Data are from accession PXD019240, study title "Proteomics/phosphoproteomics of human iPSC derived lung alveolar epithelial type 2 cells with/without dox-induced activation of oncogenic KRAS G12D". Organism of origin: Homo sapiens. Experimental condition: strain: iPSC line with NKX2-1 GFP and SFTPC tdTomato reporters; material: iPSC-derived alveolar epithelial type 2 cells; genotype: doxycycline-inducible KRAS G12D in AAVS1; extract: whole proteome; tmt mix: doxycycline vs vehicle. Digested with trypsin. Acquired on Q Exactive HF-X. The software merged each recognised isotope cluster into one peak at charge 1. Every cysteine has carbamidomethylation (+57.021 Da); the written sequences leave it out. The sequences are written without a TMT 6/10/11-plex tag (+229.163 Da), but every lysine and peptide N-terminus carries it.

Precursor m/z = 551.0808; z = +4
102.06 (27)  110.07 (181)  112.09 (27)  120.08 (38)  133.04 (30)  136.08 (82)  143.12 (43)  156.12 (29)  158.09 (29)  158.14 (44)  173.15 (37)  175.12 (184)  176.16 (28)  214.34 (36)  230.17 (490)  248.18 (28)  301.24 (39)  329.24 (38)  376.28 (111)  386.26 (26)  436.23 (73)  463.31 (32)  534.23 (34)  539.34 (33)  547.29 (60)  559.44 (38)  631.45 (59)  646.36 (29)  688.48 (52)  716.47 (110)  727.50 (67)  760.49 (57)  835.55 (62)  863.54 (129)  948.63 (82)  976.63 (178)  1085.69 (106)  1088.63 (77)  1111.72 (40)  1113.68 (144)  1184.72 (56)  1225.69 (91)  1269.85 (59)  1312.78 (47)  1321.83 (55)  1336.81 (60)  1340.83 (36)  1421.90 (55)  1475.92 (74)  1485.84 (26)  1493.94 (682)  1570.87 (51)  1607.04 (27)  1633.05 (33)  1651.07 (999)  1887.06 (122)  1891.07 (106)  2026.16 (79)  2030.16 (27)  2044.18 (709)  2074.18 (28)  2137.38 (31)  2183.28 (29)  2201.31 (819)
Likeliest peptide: KEFLHAQEEVKR - 99%
PTMs: only the fixed ones; Chemical formula: C91[13C]12H168N23[15N]3O26; Monoisotopic mass: 2200.2937 Da; Matched intensity: 43%; Cleavages seen: 9 of 11; Protein: 26S proteasome regulatory subunit 6B (PSMC4, P43686); Organism: Homo sapiens; Neutral mass: 2200.294 Da
Ion assignments:
m/z 102.06: imm. E
m/z 110.07: imm. H
m/z 112.09: imm. R-NH3
m/z 120.08: imm. F
m/z 158.09: y_1-NH3
m/z 175.12: y_1
m/z 230.17: intact tag
m/z 559.44: a_1
m/z 631.45: y_3
m/z 688.48: a_2
m/z 716.47: b_2
m/z 760.49: y_4
m/z 835.55: a_3
m/z 863.54: b_3
m/z 948.63: a_4
m/z 976.63: b_4
m/z 1085.69: a_5
m/z 1088.63: y_7
m/z 1113.68: b_5
m/z 1184.72: b_6
m/z 1225.69: y_8
m/z 1312.78: b_7
m/z 1485.84: y_10
m/z 1570.87: b_9
m/z 2201.31: p